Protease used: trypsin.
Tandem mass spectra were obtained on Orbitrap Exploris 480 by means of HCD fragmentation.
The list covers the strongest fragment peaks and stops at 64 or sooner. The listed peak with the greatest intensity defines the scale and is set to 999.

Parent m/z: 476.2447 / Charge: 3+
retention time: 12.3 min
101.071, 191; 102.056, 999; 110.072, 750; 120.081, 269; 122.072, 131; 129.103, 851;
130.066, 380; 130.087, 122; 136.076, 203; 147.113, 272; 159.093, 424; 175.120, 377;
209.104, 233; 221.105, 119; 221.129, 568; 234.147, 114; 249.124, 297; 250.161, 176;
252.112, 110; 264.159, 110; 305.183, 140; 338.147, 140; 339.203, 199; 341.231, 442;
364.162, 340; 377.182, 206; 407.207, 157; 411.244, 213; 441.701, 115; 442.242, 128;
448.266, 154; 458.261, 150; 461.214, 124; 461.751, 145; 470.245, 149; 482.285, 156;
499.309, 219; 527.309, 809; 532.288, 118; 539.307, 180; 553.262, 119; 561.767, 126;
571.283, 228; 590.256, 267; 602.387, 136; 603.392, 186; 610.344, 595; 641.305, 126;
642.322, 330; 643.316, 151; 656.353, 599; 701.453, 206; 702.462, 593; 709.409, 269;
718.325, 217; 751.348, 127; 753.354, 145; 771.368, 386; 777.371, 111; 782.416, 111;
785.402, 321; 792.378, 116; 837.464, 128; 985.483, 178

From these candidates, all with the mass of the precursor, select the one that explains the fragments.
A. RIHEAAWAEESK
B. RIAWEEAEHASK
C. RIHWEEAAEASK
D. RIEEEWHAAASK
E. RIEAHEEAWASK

Answer: B

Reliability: very strong, 99%
Labelled peaks:
mz,ion
147.113,y1
234.147,y2
305.183,y3
442.242,y4
571.283,y5
642.322,y6
771.368,y7
341.231,b3
527.309,b4
264.159,b4^2
656.353,b5
785.402,b6
985.483,b8
561.767,b9^2
129.103,y1-H2O
130.087,y1-NH3
753.354,y7-H2O
377.182,y7-H2O^2
441.701,y8-H2O^2
553.262,b9-NH3^2
470.245,prec-H2O^3
338.147,AEH internal
102.056,E immonium
110.072,H immonium
159.093,W immonium